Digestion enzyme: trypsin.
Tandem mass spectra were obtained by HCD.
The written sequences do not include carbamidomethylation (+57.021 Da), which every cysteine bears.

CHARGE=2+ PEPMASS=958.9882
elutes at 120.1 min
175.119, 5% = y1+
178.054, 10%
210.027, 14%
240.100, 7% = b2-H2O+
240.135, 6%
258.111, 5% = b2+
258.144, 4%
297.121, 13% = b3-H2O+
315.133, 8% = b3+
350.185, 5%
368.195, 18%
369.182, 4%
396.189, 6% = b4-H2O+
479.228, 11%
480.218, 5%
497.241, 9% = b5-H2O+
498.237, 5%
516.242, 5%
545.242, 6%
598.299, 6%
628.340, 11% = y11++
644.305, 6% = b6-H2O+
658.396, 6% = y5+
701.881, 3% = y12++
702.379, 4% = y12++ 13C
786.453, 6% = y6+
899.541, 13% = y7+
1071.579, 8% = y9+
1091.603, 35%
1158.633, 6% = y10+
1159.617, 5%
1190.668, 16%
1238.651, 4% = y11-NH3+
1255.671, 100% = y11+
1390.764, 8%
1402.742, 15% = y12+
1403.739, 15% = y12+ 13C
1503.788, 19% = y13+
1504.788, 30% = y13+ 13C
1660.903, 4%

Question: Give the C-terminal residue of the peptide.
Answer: Arginine, R.

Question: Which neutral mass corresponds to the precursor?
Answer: First m/z − 1.00728, then × 2: 1915.962 Da.

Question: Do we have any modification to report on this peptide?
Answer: None.

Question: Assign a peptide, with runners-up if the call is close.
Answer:
1. EQGVTFPSGDIQEQLIR, probability 0.99